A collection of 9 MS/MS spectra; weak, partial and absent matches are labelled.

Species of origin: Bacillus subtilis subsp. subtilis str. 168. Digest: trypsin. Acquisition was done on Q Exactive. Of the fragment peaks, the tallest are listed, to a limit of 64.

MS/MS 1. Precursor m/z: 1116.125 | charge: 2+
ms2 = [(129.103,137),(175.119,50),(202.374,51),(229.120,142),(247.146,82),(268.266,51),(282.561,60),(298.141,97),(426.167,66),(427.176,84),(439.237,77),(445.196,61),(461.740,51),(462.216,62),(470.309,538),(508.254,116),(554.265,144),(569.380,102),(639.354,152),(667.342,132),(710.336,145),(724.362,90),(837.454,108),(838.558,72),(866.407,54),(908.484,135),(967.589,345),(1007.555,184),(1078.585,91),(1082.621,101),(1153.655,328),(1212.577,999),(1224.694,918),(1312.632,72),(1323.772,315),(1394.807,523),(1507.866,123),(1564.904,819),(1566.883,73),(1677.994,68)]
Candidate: KFYDIGIAVAADEGLVVPVVR
Estimated probability: 0.99
Elemental formula: C104H167N25O29 | Calculated monoisotopic mass: 2230.2362 Da | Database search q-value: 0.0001 | Species: Bacillus subtilis
Labelled peaks:
- 175.119: y1
- 229.120: int. DI
- 426.167: int. FYD
- 439.237: b3
- 470.309: y4
- 554.265: b4
- 569.380: y5
- 639.354: a5
- 667.342: b5
- 724.362: b6
- 837.454: b7
- 838.558: y8
- 908.484: b8
- 967.589: y9
- 1007.555: b9
- 1078.585: b10
- 1082.621: y10
- 1153.655: y11
- 1224.694: y12
- 1323.772: y13
- 1394.807: y14
- 1507.866: y15
- 1564.904: y16
- 1677.994: y17

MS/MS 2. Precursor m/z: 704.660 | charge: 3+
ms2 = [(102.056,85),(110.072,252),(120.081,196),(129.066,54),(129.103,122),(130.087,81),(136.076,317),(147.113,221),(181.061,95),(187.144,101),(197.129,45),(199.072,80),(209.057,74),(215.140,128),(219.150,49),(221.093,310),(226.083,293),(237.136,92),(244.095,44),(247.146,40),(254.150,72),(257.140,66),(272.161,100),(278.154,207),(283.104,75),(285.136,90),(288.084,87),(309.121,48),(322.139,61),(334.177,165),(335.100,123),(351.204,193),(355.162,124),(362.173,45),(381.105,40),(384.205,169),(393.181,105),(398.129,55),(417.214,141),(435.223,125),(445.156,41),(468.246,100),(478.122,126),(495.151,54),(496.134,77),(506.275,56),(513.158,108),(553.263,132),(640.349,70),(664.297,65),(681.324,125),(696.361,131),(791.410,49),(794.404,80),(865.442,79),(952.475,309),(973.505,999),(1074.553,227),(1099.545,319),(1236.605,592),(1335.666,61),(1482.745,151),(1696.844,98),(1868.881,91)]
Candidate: ENGDDVFVHFSAIQSDGFK
Estimated probability: 0.99
Elemental formula: C94H134N24O32 | Calculated monoisotopic mass: 2110.9596 Da | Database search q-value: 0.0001 | Species: Bacillus subtilis
Labelled peaks:
- 102.056: a1
- 110.072: imm(H)
- 120.081: imm(F)
- 129.103: y1-H2O
- 130.087: y1-NH3
- 147.113: y1
- 219.150: int. VF-CO
- 226.083: b2-H2O
- 237.136: int. VH
- 244.095: b2
- 247.146: int. VF
- 254.150: int. SAI-H2O
- 257.140: int. HF-CO
- 272.161: int. SAI
- 283.104: b3-H2O
- 285.136: int. HF
- 288.084: int. GDD
- 334.177: y3-NH3
- 351.204: y3
- 362.173: int. DVF
- 384.205: int. FVH
- 398.129: b4-H2O
- 513.158: b5-H2O
- 553.263: y5
- 664.297: y6-NH3
- 681.324: y6
- 791.410: y14++
- 794.404: y7
- 865.442: y8
- 952.475: y9
- 1099.545: y10
- 1236.605: y11
- 1335.666: y12
- 1482.745: y13
- 1696.844: y15
- 1868.881: y17

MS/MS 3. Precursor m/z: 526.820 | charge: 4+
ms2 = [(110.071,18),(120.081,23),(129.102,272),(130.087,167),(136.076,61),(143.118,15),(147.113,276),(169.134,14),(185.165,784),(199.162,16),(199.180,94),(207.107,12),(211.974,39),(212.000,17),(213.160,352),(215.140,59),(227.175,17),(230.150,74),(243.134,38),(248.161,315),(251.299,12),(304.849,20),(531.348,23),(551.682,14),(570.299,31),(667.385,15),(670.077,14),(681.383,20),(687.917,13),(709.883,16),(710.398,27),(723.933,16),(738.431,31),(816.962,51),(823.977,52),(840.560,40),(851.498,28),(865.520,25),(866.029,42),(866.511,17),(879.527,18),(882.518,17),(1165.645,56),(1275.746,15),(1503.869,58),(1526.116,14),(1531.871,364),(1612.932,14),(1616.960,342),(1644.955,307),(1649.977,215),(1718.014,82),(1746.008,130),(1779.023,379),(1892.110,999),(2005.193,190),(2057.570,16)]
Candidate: VLLEGNRPATGRPVLLGITK
Estimated probability: 0.90
Elemental formula: C94H166N28O26 | Calculated monoisotopic mass: 2103.2528 Da | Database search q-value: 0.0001 | Species: Bacillus subtilis
Labelled peaks:
- 129.102: y1-H2O
- 130.087: y1-NH3
- 147.113: y1
- 185.165: a2
- 199.180: int. LL-CO
- 213.160: b2
- 215.140: int. IT
- 227.175: int. LL
- 230.150: y2-H2O
- 243.134: int. LE
- 248.161: y2
- 531.348: y5
- 681.383: b13++
- 840.560: y8
- 1649.977: y16
- 1779.023: y17
- 1892.110: y18
- 2005.193: y19

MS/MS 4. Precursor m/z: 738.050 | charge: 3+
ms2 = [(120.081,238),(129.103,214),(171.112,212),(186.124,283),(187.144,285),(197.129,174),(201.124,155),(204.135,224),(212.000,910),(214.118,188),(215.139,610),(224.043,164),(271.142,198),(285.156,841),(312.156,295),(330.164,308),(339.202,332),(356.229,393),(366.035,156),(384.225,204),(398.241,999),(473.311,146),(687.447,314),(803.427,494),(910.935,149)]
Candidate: LGNVLESVTLDMHPEVAM[Oxidation]IK
Estimated probability: 0.60
Not ruled out: anything else [0.40]
Labelled peaks:
- 129.103: y1-H2O
- 171.112: b2
- 271.142: int. GNV
- 285.156: b3
- 312.156: int. LES-H2O
- 330.164: int. LES
- 356.229: a4
- 384.225: b4
- 803.427: y7

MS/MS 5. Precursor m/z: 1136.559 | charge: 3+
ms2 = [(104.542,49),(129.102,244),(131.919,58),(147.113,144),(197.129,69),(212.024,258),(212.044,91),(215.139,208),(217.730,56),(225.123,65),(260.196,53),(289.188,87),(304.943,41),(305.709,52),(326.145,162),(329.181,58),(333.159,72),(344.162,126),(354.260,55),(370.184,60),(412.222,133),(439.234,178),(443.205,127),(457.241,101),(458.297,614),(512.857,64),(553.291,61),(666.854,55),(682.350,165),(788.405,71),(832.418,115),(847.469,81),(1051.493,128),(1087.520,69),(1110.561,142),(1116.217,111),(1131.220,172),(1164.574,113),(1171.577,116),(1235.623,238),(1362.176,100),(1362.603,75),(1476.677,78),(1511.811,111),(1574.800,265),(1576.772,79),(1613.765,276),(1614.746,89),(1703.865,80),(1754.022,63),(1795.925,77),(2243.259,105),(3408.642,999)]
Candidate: EIEADKHDAIILNFANPDMVGHSGM[Oxidation]VEPTIK
Estimated probability: 0.60
Not ruled out: anything else [0.40]
Labelled peaks:
- 129.102: y1-H2O
- 147.113: y1
- 215.139: a2
- 225.123: b2-H2O
- 260.196: y2
- 458.297: y4
- 832.418: b15-NH3++
- 1171.577: y11
- 1235.623: b11
- 1613.765: y15

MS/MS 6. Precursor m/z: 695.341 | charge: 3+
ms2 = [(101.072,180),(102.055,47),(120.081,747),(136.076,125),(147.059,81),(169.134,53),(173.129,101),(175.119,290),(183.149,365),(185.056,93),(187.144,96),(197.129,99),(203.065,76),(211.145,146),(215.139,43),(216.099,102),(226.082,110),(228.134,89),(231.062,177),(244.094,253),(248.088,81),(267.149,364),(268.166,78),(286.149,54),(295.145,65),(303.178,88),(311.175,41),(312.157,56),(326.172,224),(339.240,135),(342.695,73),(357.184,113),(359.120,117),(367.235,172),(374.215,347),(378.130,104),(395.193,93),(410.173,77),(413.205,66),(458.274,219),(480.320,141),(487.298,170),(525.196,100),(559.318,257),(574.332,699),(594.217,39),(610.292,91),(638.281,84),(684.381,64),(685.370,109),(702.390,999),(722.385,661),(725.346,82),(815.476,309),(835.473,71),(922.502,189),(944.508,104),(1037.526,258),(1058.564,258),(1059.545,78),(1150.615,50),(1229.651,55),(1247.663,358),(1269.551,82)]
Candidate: FFDDLC[+71.0371]TINEIQSLAQR
Estimated probability: 0.90
Species: Bacillus subtilis
Labelled peaks:
- 101.072: imm(Q)
- 102.055: imm(E)
- 120.081: imm(F)
- 175.119: y1
- 187.144: int. TI-CO
- 197.129: int. TI-H2O
- 203.065: int. DD-CO
- 215.139: int. TI
- 216.099: int. QS
- 226.082: int. NE-H2O
- 228.134: int. IN
- 231.062: int. DD
- 244.094: int. NE
- 267.149: a2
- 286.149: y2-NH3
- 295.145: b2
- 303.178: y2
- 342.695: y6-H2O++
- 357.184: y3-NH3
- 374.215: y3
- 378.130: int. FDD
- 410.173: b3
- 487.298: y4
- 525.196: b4
- 574.332: y5
- 610.292: a5
- 638.281: b5
- 684.381: y6-H2O
- 685.370: y6-NH3
- 702.390: y6
- 815.476: y7
- 944.508: y8
- 1058.564: y9
- 1269.551: b10

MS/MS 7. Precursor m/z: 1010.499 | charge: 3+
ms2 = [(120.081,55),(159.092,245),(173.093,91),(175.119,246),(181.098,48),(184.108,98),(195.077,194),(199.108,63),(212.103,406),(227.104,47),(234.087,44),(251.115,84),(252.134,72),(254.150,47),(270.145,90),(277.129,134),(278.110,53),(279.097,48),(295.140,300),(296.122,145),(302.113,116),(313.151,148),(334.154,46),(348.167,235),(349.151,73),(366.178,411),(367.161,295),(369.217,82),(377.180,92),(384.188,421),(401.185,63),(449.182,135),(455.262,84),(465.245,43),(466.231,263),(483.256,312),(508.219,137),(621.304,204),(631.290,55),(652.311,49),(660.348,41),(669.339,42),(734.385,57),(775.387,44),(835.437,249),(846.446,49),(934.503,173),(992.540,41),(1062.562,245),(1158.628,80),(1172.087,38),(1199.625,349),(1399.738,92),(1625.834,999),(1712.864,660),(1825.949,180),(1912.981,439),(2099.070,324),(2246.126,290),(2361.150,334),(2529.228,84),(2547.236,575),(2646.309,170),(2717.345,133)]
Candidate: NPTAVWDFWSLSPESLHQVTILMSDR
Estimated probability: 0.99
Elemental formula: C137H205N35O41S | Calculated monoisotopic mass: 3028.4753 Da | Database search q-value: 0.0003 | Species: Bacillus subtilis
Labelled peaks:
- 120.081: imm(F)
- 159.092: imm(W)
- 173.093: int. TA
- 175.119: y1
- 181.098: int. PT-H2O
- 184.108: a2
- 195.077: b2-NH3
- 199.108: int. PT
- 212.103: b2
- 227.104: int. PE
- 252.134: int. PTA-H2O
- 270.145: int. PTA
- 295.140: b3-H2O
- 296.122: b3-NH3
- 302.113: int. WD
- 313.151: b3
- 334.154: int. FW
- 366.178: b4-H2O
- 367.161: b4-NH3
- 377.180: y3
- 384.188: b4
- 401.185: int. VWD
- 449.182: int. WDF
- 455.262: a5
- 465.245: b5-H2O
- 466.231: b5-NH3
- 483.256: b5
- 508.219: y4
- 621.304: y5
- 652.311: b6-NH3
- 669.339: b6
- 734.385: y6
- 835.437: y7
- 934.503: y8
- 1062.562: y9
- 1172.087: y20-H2O++
- 1199.625: y10
- 1399.738: y12
- 1625.834: y14
- 1712.864: y15
- 1825.949: y16
- 1912.981: y17
- 2099.070: y18
- 2246.126: y19
- 2361.150: y20
- 2529.228: y21-H2O
- 2547.236: y21
- 2646.309: y22
- 2717.345: y23

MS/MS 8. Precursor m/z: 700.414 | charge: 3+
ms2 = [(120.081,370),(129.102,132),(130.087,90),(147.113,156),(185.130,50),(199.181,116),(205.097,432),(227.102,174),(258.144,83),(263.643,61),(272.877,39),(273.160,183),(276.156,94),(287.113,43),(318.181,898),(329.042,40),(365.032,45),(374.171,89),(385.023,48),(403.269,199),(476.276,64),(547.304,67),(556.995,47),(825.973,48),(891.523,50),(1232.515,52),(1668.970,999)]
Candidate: FGLIPEFIGRLPVIASLEK
Estimated probability: 0.90
Elemental formula: C101H163N23O25 | Calculated monoisotopic mass: 2098.2190 Da | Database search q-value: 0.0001 | Species: Bacillus subtilis
Labelled peaks:
- 120.081: imm(F)
- 129.102: y1-H2O
- 130.087: y1-NH3
- 147.113: y1
- 185.130: int. IA
- 205.097: b2
- 227.102: int. PE
- 258.144: y2-H2O
- 276.156: y2
- 318.181: b3
- 374.171: int. PEF
- 476.276: y4
- 547.304: y5
- 891.523: y16++
- 1668.970: y15

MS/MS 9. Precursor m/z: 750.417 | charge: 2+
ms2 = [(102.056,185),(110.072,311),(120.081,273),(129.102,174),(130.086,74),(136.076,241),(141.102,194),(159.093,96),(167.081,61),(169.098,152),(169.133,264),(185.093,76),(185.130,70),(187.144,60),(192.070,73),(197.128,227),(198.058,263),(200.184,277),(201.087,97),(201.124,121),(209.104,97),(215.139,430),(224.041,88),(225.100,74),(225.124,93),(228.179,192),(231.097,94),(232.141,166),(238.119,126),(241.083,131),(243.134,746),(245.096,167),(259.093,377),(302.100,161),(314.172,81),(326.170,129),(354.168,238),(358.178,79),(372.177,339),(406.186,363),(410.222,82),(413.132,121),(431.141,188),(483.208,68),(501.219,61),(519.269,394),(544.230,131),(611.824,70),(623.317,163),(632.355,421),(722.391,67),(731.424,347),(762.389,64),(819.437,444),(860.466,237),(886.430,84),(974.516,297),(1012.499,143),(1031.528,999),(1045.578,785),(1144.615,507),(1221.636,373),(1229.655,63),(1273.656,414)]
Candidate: LLELGNEVIIC[+71.0371]GR
Estimated probability: 0.55
Not ruled out: LLEIGNEVIIC[+71.0371]GR [0.35]
Leucine and isoleucine cannot be told apart here.
Labelled peaks for the leading candidate:
- 102.056: imm(E)
- 232.141: y2
- 406.186: y3
- 519.269: y4
- 632.355: y5
- 731.424: y6
- 860.466: y7
- 974.516: y8
- 1031.528: y9
- 1144.615: y10
- 1273.656: y11